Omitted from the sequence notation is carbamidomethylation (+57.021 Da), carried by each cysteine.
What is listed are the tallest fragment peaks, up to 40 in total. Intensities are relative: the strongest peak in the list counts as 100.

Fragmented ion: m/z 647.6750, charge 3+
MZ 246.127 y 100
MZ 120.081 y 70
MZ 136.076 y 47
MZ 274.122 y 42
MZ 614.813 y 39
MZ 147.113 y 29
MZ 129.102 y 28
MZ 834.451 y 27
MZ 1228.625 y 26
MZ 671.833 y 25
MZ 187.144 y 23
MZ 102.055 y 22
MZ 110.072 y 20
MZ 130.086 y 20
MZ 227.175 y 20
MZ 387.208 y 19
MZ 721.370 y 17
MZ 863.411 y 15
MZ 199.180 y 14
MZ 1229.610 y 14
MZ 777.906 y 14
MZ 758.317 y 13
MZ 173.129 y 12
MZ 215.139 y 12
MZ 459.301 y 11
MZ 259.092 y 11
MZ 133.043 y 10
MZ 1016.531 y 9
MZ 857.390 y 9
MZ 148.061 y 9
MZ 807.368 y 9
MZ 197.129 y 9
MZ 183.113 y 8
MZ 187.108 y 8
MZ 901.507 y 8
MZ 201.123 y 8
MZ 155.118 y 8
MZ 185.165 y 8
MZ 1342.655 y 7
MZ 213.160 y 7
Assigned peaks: y1 +K at 147.113, y4 +GRV at 459.301, y8 at 901.507, y9 +D at 1016.531, y11 +PD at 1228.625, y11²⁺ at 614.813, y12 +N at 1342.655, y12²⁺ at 671.833, y13²⁺ +V at 721.370, y14²⁺ +L at 777.906, y15²⁺ +L at 834.451, b2 +CI at 274.122, b3 +L at 387.208, y1-H2O at 129.102, y1-NH3 at 130.086, a1 at 133.043, a2 at 246.127, LV-CO internal at 185.165, IL-CO internal at 199.180, LV internal at 213.160, IL internal at 227.175, EE internal at 259.092, immonium E at 102.055
Interpretation: CILLVNPDDAEELGRVK
Confidence in the match: almost certain
Runners-up: none in contention
Molecular formula: C83H141N23O28S
Calculated mass: 1940.0037 Da
Protein match: Probable D-lactate dehydrogenase, mitochondrial (LDHD, Q86WU2)
Protein positions: 429-445
Organism: Homo sapiens
Stretches of unproven order: C1-I2, P7-D8, A10-L13, G14-V16

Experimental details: The sample originates from Homo sapiens. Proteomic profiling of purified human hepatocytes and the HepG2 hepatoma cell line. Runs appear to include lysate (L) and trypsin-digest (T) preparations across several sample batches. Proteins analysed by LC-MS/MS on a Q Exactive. Experimental condition: method: Q Exactive, LC-MS/MS. Fragmented using HCD.